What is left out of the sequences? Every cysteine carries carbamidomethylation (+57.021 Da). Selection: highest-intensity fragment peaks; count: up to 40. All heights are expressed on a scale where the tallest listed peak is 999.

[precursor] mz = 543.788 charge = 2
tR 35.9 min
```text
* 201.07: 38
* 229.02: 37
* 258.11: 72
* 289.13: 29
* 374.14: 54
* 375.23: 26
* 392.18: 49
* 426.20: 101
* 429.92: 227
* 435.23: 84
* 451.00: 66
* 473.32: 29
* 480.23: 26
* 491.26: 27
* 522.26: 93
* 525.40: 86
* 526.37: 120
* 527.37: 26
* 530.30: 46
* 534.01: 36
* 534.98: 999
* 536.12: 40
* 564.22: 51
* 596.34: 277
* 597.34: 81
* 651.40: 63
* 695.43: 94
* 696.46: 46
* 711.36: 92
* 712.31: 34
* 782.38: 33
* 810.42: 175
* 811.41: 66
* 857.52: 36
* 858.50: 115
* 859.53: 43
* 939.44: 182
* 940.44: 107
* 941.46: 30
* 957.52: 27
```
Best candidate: EVYVGLHNR
Certainty: 99%
Monoisotopic mass: 1085.5618 Da
Share of listed intensity explained: 62%
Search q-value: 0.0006
Protein: Hydrolase (HNR31_001920, A0A7V9Z6U1)
Organism: Thermaerobacillus caldiproteolyticus
Order taken from the database: G5-L6, N8-R9
Peak labels: y2+ (289.13); y3+ (426.20); y5+ (596.34); y6+ (695.43); y7+ (858.50); y7++ (429.92); y8+ (957.52); b2+ (229.02); b3+ (392.18); b4+ (491.26); y4-NH3+ (522.26); b3-H2O+ (374.14); b4-H2O+ (473.32); b5-H2O+ (530.30); a2+ (201.07); precursor-H2O++ (534.98); y5+ isotope (597.34); y6+ isotope (696.46); y7+ isotope (859.53)

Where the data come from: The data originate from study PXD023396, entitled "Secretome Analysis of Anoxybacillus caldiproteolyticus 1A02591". Sample: Thermaerobacillus caldiproteolyticus. Secreted proteases of a thermophilic deep-sea hydrothermal vent bacterium were surveyed to understand its role in organic nitrogen degradation. The strain was grown in casein medium and the culture supernatant proteome was analysed in a single run. Conditions of this sample: strain: 1A02591; material: culture supernatant (secretome); medium: casein medium (0.3% casein, 0.2% yeast extract, artificial seawater, pH 7.5); time: 12 h growth at 55°C; extract: TCA/acetone precipitated proteins, trypsin digest; genome: JAEILW000000000. The sample was digested using trypsin. The fragmentation method was CID, and the measurements were made on LTQ Orbitrap Elite. Expect fragment mass errors of up to 0.5 m/z.